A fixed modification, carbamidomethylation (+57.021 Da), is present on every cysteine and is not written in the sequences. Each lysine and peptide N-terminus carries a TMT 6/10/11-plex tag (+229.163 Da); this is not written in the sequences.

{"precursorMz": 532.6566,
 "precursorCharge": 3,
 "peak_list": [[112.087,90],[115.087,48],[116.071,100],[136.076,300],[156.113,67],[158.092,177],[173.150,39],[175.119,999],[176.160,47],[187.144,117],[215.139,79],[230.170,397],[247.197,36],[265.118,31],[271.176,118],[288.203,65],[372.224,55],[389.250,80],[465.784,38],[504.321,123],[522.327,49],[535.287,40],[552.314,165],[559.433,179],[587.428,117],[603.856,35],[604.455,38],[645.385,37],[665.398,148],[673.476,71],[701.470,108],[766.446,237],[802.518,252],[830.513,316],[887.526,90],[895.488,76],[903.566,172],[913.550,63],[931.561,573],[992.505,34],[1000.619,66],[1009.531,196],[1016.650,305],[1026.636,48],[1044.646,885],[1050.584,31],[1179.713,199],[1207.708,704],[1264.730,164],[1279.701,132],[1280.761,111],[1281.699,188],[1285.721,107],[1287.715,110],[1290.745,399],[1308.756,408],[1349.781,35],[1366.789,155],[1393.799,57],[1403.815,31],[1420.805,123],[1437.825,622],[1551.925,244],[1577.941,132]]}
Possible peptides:
  KNETLYTIR	99%
PTMs: only the fixed ones
Monoisotopic mass: 1594.9448 Da
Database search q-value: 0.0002
From protein: Putative zinc metalloprotease SAV1262 (SAV1262, P63332)
Position in protein: 52-60
Protein's organism: Staphylococcus aureus
Measured neutral mass: 1594.948 Da
Marked peaks: imm R-NH3 at 112.09; imm Y at 136.08; y1-NH3+ at 158.09; y1+ at 175.12; internal-TL-CO at 187.14; internal-TL at 215.14; intact tag at 230.17; internal-YT at 265.12; y2-NH3+ at 271.18; y2+ at 288.20; y3-NH3+ at 372.22; y3+ at 389.25; y4-NH3+ at 535.29; y4+ at 552.31; a1+ at 559.43; b1+ at 587.43; y5+ at 665.40; a2+ at 673.48; b2+ at 701.47; y6+ at 766.45; a3+ at 802.52; b3+ at 830.51; y7+ at 895.49; a4+ at 903.57; b4-H2O+ at 913.55; b4+ at 931.56; y8-NH3+ at 992.51; y8+ at 1009.53; a5+ at 1016.65; b5-H2O+ at 1026.64; b5+ at 1044.65; a6+ at 1179.71; b6+ at 1207.71; a7+ at 1280.76; b7-H2O+ at 1290.75; b7+ at 1308.76

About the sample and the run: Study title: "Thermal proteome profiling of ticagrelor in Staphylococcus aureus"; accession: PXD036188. Sample species: Staphylococcus aureus. Sample details: tmt mix: ticagrelor doses and temperatures (2D thermal proteome profiling). Digestion enzyme: trypsin. Spectrometer: Q Exactive.